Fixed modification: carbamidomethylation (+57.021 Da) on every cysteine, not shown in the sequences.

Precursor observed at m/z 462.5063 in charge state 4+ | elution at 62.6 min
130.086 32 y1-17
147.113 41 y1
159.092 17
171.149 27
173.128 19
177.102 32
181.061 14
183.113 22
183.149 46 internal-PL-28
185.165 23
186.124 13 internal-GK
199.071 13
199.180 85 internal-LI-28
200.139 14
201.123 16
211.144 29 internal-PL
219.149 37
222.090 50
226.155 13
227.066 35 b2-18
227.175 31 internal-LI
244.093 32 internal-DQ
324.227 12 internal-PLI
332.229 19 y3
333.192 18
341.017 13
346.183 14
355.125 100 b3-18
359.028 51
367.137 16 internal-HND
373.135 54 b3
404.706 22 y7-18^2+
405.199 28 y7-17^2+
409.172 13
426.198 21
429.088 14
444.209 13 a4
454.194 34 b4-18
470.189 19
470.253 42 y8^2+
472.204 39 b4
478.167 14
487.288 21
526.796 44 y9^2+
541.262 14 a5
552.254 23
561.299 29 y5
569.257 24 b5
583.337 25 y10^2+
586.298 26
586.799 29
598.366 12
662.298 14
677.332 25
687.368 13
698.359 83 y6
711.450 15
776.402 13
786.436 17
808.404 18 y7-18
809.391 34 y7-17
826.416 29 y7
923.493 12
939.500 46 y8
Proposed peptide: EDQVPLIIIQHNDGKK (prob. 0.99)
Formula: C81H135N23O26; Error: +0.7 ppm; Intensity explained: 61%; Protein: Protein disulfide-isomerase (KK1_003181, A0A151SQ13); Protein positions: 337-352; Taxon: Cajanus cajan; Precursor neutral mass: 1845.996 Da

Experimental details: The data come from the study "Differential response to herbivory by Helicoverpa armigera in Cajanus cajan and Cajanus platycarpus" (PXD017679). organism=Cajanus cajan. Recorded for this sample: material: leaf. The sample was digested using trypsin. Instrument of acquisition: Q Exactive HF.